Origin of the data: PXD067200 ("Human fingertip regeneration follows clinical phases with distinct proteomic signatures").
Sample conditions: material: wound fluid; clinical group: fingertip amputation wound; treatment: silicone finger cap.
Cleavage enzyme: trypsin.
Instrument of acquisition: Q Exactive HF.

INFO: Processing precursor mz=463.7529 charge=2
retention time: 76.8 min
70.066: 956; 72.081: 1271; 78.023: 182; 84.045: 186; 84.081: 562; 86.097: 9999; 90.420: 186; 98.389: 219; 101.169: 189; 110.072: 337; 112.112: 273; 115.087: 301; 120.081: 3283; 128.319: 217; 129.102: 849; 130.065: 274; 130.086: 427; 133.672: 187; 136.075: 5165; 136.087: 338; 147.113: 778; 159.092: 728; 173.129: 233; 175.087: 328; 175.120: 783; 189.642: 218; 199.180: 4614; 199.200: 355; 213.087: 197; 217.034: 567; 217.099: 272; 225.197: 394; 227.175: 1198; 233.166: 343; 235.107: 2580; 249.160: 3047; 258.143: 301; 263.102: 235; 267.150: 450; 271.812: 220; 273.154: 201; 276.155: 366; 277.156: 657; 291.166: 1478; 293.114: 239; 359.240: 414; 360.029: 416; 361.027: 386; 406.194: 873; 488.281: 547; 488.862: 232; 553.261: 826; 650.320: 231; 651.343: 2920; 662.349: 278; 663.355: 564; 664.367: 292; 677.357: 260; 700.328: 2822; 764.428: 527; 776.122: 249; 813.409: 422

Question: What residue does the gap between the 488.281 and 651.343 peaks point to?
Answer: Subtraction gives 163.062, which matches the residue mass of tyrosine (Y) (163.063).

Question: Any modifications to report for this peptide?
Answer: No, none to report.

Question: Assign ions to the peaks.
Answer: {"y1": 147.113, "y2": 276.155, "y5": 700.328, "y6": 813.409, "b2": 227.175, "b4": 488.281, "b5": 651.343, "y1-H2O": 129.102, "y1-NH3": 130.086, "y2-H2O": 258.143, "a2": 199.180, "internal YE": 293.114, "imm(E-H2O)": 84.045, "imm(K-NH3)": 84.081, "imm(L/I)": 86.097, "imm(F)": 120.081, "imm(Y)": 136.075}

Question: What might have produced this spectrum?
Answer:
* LLNFYEK - 95%

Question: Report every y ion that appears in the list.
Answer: y1, y2, y5 and y6.

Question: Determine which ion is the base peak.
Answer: Ion: imm(L/I). m/z: 86.097. Corresponds to the immonium ion of leucine or isoleucine.